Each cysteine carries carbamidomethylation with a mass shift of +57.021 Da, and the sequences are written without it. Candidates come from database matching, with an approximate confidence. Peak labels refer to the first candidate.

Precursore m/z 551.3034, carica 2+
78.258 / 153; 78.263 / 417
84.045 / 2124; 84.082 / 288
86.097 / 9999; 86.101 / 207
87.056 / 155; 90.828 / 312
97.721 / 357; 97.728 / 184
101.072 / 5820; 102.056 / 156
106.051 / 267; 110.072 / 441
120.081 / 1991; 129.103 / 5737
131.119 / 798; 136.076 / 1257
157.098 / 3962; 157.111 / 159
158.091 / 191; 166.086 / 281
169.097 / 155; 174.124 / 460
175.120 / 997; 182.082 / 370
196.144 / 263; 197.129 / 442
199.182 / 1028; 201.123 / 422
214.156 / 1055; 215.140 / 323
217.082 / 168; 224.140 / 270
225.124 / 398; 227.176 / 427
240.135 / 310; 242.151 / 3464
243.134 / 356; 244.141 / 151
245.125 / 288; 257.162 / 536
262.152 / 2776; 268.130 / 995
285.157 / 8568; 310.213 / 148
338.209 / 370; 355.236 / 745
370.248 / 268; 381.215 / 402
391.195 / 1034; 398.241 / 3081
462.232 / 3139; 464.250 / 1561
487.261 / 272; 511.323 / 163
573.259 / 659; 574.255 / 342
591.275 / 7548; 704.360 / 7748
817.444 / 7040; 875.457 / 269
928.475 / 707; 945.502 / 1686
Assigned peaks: 175.120 -> y1, 262.152 -> y2, 391.195 -> y3, 462.232 -> y4, 591.275 -> y5, 704.360 -> y6, 817.444 -> y7, 945.502 -> y8, 157.098 -> b1, 285.157 -> b2, 398.241 -> b3, 511.323 -> b4, 157.111 -> y1-H2O, 158.091 -> y1-NH3, 244.141 -> y2-H2O, 245.125 -> y2-NH3, 573.259 -> y5-H2O, 928.475 -> y8-NH3, 464.250 -> y8-H2O 2+, 268.130 -> b2-NH3, 381.215 -> b3-NH3, 129.103 -> a1, 257.162 -> a2, 370.248 -> a3, 199.182 -> internal-LI-CO, 214.156 -> internal-QL-CO, 215.140 -> internal-IE-CO, 217.082 -> internal-ES, 225.124 -> internal-IE-H2O, 227.176 -> internal-LI, 242.151 -> internal-QL, 243.134 -> internal-IE, 355.236 -> internal-QLI, 84.045 -> imm E-H2O, 86.097 -> imm L/I, 101.072 -> imm Q, 102.056 -> imm E
Match: (carb)-IQLIEAESR 0.85 / something else 0.15
Elemental formula: C46H80N14O17
Precursor error: +8.8 ppm
Explained intensity: 88%
Bond coverage: 8 of 8
Measured neutral mass: 1100.592 Da

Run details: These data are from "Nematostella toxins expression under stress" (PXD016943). The sample is from Nematostella vectensis. The sample: material: whole polyps (3 females pooled); strain: North Carolina population; treatment: control (20 °C, normal conditions). Protein digestion was performed with trypsin. Fragmentation by HCD; spectra measured on Q Exactive.